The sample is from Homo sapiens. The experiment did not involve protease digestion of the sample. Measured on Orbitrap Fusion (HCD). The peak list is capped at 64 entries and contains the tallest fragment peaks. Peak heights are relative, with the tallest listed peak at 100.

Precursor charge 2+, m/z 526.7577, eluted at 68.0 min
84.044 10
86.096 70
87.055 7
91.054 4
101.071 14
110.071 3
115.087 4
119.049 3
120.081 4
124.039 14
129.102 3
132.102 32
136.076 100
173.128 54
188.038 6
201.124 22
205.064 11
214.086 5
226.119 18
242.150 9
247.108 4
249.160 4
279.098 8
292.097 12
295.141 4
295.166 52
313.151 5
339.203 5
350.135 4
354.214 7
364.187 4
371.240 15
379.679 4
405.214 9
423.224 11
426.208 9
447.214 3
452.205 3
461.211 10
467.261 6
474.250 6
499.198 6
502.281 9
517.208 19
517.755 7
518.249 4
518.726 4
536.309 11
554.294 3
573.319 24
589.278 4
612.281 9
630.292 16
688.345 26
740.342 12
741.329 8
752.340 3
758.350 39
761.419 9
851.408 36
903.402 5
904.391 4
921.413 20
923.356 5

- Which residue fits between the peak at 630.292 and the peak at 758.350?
  Difference 128.058, in line with glutamine (Q) (residue mass 128.059).

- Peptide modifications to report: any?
  Yes, oxidation on M2.

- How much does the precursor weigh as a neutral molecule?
  The neutral mass is 1051.501 Da, from (m/z − 1.00728) × 2.

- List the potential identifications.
  GM(ox)SPQLQYI
Confidence in the match: 99%
Competing matches: -

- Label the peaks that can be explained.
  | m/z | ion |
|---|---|
| 132.102 | y1 |
| 295.166 | y2 |
| 423.224 | y3 |
| 536.309 | y4 |
| 761.419 | y6 |
| 205.064 | b2 |
| 292.097 | b3 |
| 517.208 | b5 |
| 630.292 | b6 |
| 758.350 | b7 |
| 921.413 | b8 |
| 405.214 | y3-H2O |
| 499.198 | b5-H2O |
| 612.281 | b6-H2O |
| 740.342 | b7-H2O |
| 741.329 | b7-NH3 |
| 903.402 | b8-H2O |
| 904.391 | b8-NH3 |
| 517.755 | precursor-H2O++ |
| 518.249 | precursor-NH3++ |
| 226.119 | PQ internal |
| 242.150 | QL internal |
| 295.141 | SPQ-H2O internal |
| 313.151 | SPQ internal |
| 339.203 | PQL internal |
| 467.261 | PQLQ internal |
| 84.044 | Imm-Q-NH3 |
| 86.096 | Imm-L/I |
| 101.071 | Imm-Q |
| 136.076 | Imm-Y |
Another precursor seems to contribute: SLYDAMPRV (2+), giving b2 201.124, b3 364.187, y3 371.240, y4 502.281, y5 573.319, y6 688.345, y7 851.408